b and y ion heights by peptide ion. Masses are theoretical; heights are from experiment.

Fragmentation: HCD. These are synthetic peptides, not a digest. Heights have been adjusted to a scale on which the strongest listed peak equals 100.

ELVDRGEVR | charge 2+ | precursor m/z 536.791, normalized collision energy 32
(175.119 36.0) = y1
(243.134 13.0) = b2
(274.187 100.0) = y2
(308.680 64.0) = y5++
(366.193 6.0) = y6++
(415.728 4.0) = y7++
(460.251 13.0) = y4
(472.270 27.0) = y8++
(613.330 3.0) = b5
(670.352 4.0) = b6
(799.394 46.0) = b7
(898.463 8.0) = b8

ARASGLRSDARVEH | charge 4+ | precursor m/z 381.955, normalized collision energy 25
(156.077 7.0) = y1
(306.167 84.0) = y5++
(356.714 1.0) = b7++
(381.211 3.0) = b11+++
(407.196 1.0) = y7++
(433.225 3.0) = y12+++
(443.236 2.0) = b5
(457.248 20.0) = b13+++
(457.744 100.0) = b9++

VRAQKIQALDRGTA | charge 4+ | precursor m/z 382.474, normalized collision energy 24
(191.103 2.0) = y2
(256.177 7.0) = b2
(275.508 2.0) = b7+++
(292.187 2.0) = b5++
(299.187 4.0) = b8+++
(316.672 2.0) = y6++
(327.214 2.0) = b3
(348.729 7.0) = b6++
(404.225 13.0) = y4
(412.759 12.0) = b7++
(427.258 14.0) = b11+++
(446.265 15.0) = b12+++
(448.277 60.0) = b8++
(455.272 18.0) = b4
(476.607 14.0) = y13+++
(479.948 87.0) = b13+++
(519.252 100.0) = y5
(536.809 3.0) = y10++
(583.367 7.0) = b5
(632.336 16.0) = y6
(640.383 3.0) = b11++
(696.452 3.0) = b6
(703.373 3.0) = y7

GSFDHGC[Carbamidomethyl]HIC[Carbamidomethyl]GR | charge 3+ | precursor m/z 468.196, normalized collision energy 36
(145.061 13.0) = b2
(175.119 14.0) = y1
(232.140 17.0) = y2
(321.661 19.0) = y5++
(392.171 100.0) = y3
(401.676 5.0) = y6++
(407.156 7.0) = b4
(430.187 25.0) = y7++
(449.667 2.0) = b8++
(498.716 58.0) = y8++
(505.255 67.0) = y4
(544.215 5.0) = b5
(556.230 19.0) = y9++
(601.237 4.0) = b6
(629.764 6.0) = y10++
(642.314 35.0) = y5
(761.267 6.0) = b7
(802.345 21.0) = y6
(859.366 69.0) = y7
(898.326 2.0) = b8
(996.425 3.0) = y8

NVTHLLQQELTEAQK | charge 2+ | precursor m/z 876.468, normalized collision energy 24
(147.113 9.0) = y1
(214.119 10.0) = b2
(275.171 14.0) = y2
(315.166 4.0) = b3
(346.208 23.0) = y3
(452.225 25.0) = b4
(475.251 17.0) = y4
(532.280 4.0) = b9++
(565.309 49.0) = b5
(576.299 20.0) = y5
(588.822 3.0) = b10++
(639.346 5.0) = b11++
(678.393 31.0) = b6
(689.383 11.0) = y6
(703.867 3.0) = b12++
(719.388 60.0) = y12++
(739.386 7.0) = b13++
(769.912 100.0) = y13++
(803.415 4.0) = b14++
(806.452 20.0) = b7
(818.425 10.0) = y7
(819.446 8.0) = y14++
(934.510 11.0) = b8
(946.484 21.0) = y8
(1063.553 13.0) = b9
(1074.543 33.0) = y9
(1176.637 16.0) = b10
(1187.627 56.0) = y10
(1277.685 9.0) = b11
(1300.711 32.0) = y11
(1406.727 14.0) = b12
(1437.770 15.0) = y12
(1477.765 14.0) = b13
(1538.817 8.0) = y13
(1605.823 7.0) = b14

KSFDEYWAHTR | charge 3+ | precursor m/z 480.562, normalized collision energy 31
(175.119 12.0) = y1
(207.116 46.0) = y3++
(216.134 3.0) = b2
(242.635 7.0) = y4++
(276.167 21.0) = y2
(335.675 8.0) = y5++
(363.203 2.0) = b3
(413.226 56.0) = y3
(417.206 7.0) = y6++
(478.230 8.0) = b4
(481.728 5.0) = y7++
(484.263 100.0) = y4
(539.241 8.0) = y8++
(607.272 11.0) = b5
(612.775 9.0) = y9++
(656.291 14.0) = y10++
(670.342 62.0) = y5
(770.336 17.0) = b6
(833.405 24.0) = y6
(956.415 2.0) = b7
(962.448 11.0) = y7
(1027.452 2.0) = b8
(1077.475 21.0) = y8

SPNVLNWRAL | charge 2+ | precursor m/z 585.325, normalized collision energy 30
(185.092 21.0) = b2
(203.139 3.0) = y2
(299.135 27.0) = b3
(359.240 7.0) = y3
(398.203 28.0) = b4
(484.259 8.0) = b8++
(493.283 3.0) = y8++
(511.287 8.0) = b5
(519.778 4.0) = b9++
(541.809 28.0) = y9++
(545.319 15.0) = y4
(625.330 2.0) = b6
(659.362 52.0) = y5
(772.446 100.0) = y6
(871.515 30.0) = y7
(967.511 3.0) = b8
(985.558 34.0) = y8

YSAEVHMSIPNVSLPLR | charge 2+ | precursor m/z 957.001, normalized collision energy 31
(175.119 6.0) = y1
(251.103 4.0) = b2
(288.203 2.0) = y2
(322.140 3.0) = b3
(385.256 14.0) = y3
(451.182 17.0) = b4
(498.340 4.0) = y4
(550.251 6.0) = b5
(585.372 8.0) = y5
(682.379 28.0) = y12++
(687.310 24.0) = b6
(731.914 3.0) = y13++
(796.435 2.0) = y14++
(798.483 2.0) = y7
(818.350 20.0) = b7
(831.953 6.0) = y15++
(875.469 5.0) = y16++
(895.536 100.0) = y8
(905.382 17.0) = b8
(1008.620 17.0) = y9
(1018.466 11.0) = b9
(1095.652 61.0) = y10
(1226.693 52.0) = y11
(1363.751 51.0) = y12
(1462.820 6.0) = y13
(1528.746 2.0) = b14

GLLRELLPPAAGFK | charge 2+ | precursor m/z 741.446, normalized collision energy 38
(147.113 37.0) = y1
(171.113 2.0) = b2
(294.181 22.0) = y2
(351.203 26.0) = y3
(398.258 1.0) = b7++
(422.240 23.0) = y4
(440.298 9.0) = b4
(446.784 19.0) = b8++
(493.277 5.0) = y5
(495.311 11.0) = b9++
(530.829 5.0) = b10++
(566.348 3.0) = b11++
(569.341 9.0) = b5
(590.330 19.0) = y6
(594.859 3.0) = b12++
(682.425 25.0) = b6
(687.382 55.0) = y7
(795.509 100.0) = b7
(800.466 4.0) = y8
(892.561 6.0) = b8
(1060.651 14.0) = b10
(1131.688 9.0) = b11
(1188.710 30.0) = b12
(1335.778 3.0) = b13

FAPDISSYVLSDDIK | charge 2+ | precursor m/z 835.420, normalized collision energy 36
(147.113 49.0) = y1
(219.113 30.0) = b2
(260.197 79.0) = y2
(375.224 34.0) = y3
(490.251 36.0) = y4
(577.283 100.0) = y5
(690.367 93.0) = y6
(726.367 4.0) = y13++
(789.435 62.0) = y7
(952.499 42.0) = y8
(980.472 5.0) = b9
(1039.531 56.0) = y9
(1093.556 3.0) = b10
(1126.563 94.0) = y10
(1239.647 34.0) = y11
(1354.674 30.0) = y12
(1451.726 12.0) = y13